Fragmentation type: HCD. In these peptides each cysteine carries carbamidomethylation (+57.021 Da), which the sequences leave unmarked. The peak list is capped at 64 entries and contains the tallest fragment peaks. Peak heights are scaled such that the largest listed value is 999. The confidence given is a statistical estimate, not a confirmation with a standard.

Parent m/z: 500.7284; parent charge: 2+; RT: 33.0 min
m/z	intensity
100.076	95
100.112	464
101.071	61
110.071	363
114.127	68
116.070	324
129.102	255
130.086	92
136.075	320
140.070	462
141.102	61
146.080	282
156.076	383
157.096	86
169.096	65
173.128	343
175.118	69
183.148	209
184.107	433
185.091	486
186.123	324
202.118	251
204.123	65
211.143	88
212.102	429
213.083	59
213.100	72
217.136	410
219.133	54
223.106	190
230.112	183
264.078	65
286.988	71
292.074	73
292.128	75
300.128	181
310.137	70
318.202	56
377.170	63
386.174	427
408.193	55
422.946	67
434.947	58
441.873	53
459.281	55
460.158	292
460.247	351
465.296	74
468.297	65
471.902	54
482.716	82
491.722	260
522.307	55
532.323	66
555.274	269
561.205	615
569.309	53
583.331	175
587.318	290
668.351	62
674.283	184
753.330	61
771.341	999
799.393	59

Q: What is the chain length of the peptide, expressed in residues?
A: It contains 9 residues.

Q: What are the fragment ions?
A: 101.071 [a1], 110.071 [immonium H], 156.076 [y1], 202.118 [a2], 212.102 [b2-H2O], 213.083 [b2-NH3], 213.100 [y2], 230.112 [b2], 300.128 [y3], 310.137 [b3-NH3], 377.170 [y7-H2O^2], 386.174 [y7^2], 460.158 [y4], 491.722 [prec-H2O^2], 561.205 [y5], 674.283 [y6], 753.330 [y7-H2O], 771.341 [y7]

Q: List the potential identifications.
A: QTPLTCSGH - high